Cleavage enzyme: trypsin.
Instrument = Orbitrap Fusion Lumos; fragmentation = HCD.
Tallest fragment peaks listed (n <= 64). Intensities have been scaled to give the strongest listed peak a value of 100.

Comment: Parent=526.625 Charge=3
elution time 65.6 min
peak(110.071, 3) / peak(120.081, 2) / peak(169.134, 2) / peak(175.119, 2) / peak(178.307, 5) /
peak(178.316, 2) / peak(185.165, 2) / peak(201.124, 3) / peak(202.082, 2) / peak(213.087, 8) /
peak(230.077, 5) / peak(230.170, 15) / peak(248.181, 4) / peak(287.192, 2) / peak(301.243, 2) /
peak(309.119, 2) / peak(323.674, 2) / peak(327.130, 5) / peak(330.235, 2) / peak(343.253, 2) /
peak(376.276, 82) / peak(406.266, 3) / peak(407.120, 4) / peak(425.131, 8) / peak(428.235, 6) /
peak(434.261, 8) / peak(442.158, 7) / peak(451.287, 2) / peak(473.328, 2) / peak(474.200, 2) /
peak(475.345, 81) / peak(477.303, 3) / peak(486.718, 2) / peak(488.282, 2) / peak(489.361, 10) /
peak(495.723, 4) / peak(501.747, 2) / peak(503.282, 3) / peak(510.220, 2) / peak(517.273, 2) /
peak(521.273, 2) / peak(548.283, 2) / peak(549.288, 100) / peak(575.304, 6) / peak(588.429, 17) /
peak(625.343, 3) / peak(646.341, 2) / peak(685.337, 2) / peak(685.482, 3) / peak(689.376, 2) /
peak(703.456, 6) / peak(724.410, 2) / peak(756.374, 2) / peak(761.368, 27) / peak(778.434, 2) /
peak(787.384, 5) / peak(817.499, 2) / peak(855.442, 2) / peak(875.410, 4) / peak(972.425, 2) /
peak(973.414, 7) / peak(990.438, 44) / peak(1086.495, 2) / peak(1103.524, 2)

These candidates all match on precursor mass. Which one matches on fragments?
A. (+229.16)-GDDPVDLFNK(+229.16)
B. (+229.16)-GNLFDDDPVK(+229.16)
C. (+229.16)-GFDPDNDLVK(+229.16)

Choice C, (+229.16)-GFDPDNDLVK(+229.16).

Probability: 99%
What each peak is:
m/z 549.288: b3
m/z 376.276: y1
m/z 475.345: y2
m/z 990.438: b7
m/z 761.368: b5
m/z 588.429: y3
m/z 230.170: cleaved tag
m/z 434.261: b2
m/z 213.087: DP internal
m/z 442.158: DPDN internal
m/z 973.414: b7-NH3
m/z 703.456: y4
m/z 230.077: DN internal
m/z 327.130: PDN internal
m/z 875.410: b6
m/z 406.266: a2
m/z 646.341: b4
m/z 972.425: b7-H2O
m/z 120.081: immonium F
m/z 287.192: b1
m/z 1103.524: b8
m/z 202.082: DN-CO internal
m/z 817.499: y5
m/z 1086.495: b8-NH3